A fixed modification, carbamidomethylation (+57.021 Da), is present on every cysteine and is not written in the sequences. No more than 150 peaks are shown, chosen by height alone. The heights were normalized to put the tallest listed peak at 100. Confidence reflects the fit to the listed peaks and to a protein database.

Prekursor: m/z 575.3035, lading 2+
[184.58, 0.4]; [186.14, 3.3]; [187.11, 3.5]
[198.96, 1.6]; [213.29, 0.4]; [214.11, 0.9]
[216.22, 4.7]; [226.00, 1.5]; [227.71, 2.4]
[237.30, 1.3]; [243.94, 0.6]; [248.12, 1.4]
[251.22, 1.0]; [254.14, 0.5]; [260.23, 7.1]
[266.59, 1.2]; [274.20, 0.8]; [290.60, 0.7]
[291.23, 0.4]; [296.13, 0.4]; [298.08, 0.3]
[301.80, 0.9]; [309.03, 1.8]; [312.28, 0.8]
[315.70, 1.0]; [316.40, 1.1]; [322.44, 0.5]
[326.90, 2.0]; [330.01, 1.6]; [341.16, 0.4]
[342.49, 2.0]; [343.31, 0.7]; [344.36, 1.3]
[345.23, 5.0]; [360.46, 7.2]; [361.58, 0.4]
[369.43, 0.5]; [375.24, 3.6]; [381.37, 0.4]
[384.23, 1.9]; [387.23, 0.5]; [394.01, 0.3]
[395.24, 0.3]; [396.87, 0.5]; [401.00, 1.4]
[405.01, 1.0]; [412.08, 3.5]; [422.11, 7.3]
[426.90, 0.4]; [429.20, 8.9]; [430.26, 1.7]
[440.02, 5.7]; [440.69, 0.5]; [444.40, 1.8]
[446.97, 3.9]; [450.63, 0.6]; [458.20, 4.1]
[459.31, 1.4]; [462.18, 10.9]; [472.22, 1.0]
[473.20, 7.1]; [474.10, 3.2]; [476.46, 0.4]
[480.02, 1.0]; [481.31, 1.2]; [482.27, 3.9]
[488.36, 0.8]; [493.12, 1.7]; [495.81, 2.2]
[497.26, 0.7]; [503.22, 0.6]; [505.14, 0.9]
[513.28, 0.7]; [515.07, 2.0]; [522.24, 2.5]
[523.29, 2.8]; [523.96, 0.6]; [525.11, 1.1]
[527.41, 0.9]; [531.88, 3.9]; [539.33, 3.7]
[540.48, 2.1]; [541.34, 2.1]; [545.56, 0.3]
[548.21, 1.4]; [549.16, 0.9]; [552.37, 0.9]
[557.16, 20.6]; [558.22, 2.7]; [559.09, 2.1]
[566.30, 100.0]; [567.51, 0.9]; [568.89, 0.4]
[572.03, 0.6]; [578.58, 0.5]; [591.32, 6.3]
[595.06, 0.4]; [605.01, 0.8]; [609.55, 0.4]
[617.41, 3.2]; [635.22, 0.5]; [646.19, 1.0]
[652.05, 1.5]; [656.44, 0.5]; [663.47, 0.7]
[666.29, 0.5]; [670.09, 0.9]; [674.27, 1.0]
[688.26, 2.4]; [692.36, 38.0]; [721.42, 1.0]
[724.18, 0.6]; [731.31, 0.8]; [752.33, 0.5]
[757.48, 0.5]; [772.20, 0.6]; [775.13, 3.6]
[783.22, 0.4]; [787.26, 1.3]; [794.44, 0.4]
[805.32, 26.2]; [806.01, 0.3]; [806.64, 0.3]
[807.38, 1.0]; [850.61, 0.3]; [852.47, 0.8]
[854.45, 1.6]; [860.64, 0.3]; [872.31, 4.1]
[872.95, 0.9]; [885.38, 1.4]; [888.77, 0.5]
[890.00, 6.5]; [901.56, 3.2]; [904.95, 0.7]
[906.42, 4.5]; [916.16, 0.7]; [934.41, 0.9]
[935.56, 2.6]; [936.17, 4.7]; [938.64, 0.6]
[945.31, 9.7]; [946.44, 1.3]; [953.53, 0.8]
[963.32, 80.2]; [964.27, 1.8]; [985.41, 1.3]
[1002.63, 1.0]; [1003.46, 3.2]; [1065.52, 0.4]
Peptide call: SVGTLTESDLK
Posterior probability: 99%
Calculated mass: 1148.5925 Da
Matched intensity: 62%
Backbone bonds with an ion: 10 of 10
Fragment annotation: 260.23 y2, 375.24 y3, 462.18 y4, 591.32 y5, 692.36 y6, 805.32 y7, 906.42 y8, 963.32 y9, 482.27 y9^2, 531.88 y10^2, 187.11 b2, 345.23 b4, 458.20 b5, 688.26 b7, 1003.46 b10, 945.31 y9-H2O, 872.31 b9-H2O, 216.22 a3, 566.30 parent-H2O^2, 459.31 b5 13C, 946.44 y9-H2O 13C, 964.27 y9 13C

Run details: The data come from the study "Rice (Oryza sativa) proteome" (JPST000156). This sample is of Oryza sativa origin. Experimental condition: material: undifferentiated cultured cells; extract: tryptic digest; fraction: SCX fraction 1. Digestion enzyme: trypsin. Data acquired on LTQ Orbitrap. Fragment tolerance: 0.5 m/z.